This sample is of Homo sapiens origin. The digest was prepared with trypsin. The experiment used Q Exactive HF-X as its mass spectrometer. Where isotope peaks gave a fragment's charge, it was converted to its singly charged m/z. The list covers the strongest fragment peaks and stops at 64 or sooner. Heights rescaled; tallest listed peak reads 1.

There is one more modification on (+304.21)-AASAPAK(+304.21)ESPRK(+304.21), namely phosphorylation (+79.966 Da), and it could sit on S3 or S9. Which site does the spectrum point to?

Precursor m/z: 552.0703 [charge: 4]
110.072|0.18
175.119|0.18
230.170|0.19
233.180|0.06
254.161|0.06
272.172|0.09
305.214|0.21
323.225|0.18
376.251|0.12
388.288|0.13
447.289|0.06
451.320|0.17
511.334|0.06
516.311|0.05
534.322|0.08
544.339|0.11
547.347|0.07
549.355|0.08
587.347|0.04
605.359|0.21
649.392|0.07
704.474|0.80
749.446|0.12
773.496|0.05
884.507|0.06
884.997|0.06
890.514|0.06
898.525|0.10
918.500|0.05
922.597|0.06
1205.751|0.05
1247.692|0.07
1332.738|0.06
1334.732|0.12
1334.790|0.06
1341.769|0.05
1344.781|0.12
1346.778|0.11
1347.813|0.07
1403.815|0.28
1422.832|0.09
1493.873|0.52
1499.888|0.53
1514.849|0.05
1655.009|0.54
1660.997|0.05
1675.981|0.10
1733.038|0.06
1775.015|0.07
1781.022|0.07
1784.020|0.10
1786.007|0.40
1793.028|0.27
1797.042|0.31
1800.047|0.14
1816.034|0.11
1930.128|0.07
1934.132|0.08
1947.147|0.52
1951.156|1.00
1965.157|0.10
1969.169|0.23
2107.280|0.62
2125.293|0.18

The residue carrying it is S9: (+304.21)-AASAPAK(+304.21)ES(+79.97)PRK(+304.21). Judged by b3 at 534.322, b4 at 605.359 and b8 at 1334.790, the fit is to S9 and not to S3.

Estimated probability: 0.99
Interpreted peaks:
* 451.320 = y1
* 704.474 = y3
* 376.251 = b1
* 447.289 = b2
* 534.322 = b3
* 605.359 = b4
* 1205.751 = b7
* 1334.790 = b8
* 773.496 = y4-H3PO4
* 1660.997 = y10-H3PO4
* 516.311 = b3-H2O
* 587.347 = b4-H2O
* 1403.815 = b9-H3PO4
* 305.214 = intact tag